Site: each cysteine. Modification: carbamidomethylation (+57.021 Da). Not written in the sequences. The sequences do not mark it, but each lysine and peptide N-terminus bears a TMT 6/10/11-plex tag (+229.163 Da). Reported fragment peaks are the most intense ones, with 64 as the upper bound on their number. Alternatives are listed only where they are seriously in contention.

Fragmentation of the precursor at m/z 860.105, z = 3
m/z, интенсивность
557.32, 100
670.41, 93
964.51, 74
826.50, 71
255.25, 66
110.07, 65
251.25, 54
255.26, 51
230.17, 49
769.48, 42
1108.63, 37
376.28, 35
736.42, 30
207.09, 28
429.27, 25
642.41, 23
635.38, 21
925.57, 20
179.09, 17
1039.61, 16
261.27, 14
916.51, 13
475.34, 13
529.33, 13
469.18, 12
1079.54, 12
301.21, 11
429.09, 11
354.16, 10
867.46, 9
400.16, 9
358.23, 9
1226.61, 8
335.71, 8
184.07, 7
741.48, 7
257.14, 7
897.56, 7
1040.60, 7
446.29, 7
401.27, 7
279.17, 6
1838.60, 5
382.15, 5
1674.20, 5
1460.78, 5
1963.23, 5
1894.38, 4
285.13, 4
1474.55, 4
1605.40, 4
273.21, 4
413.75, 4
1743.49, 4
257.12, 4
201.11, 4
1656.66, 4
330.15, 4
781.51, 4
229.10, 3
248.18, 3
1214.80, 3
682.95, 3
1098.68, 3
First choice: AGAQIVGVNCH[Oxidation]FDPMTCVK 99%
Matched intensity: 64%
Bond coverage: 17 of 18
Measured neutral mass: 2577.293 Da
Interpreted peaks:
110.07 → imm(H)
201.11 → int(PM-CO)
229.10 → int(PM)
230.17 → cleaved tag
257.12 → int(GAQ)
273.21 → a1+
301.21 → b1+
330.15 → int(PMT)
358.23 → b2+
376.28 → y1+
401.27 → a3+
429.27 → b3+
475.34 → y2+
529.33 → a4+
557.32 → b4+
635.38 → y3+
642.41 → a5+
670.41 → b5+
736.42 → y4+
741.48 → a6+
769.48 → b6+
826.50 → b7+
867.46 → y5+
897.56 → a8+
925.57 → b8+
964.51 → y6+
1039.61 → b9+
1079.54 → y7+
1226.61 → y8+

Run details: This sample is of Cyprinodon variegatus origin. Experimental condition: run type: fraction series; material: liver; sex: male; TMT mix: 5 ethinyl estradiol 100 ng/L pools and 5 solvent control (DMSO) pools; time: 7 days exposure. Proteins were subjected to digestion with trypsin. Source instrument: LTQ Orbitrap Elite.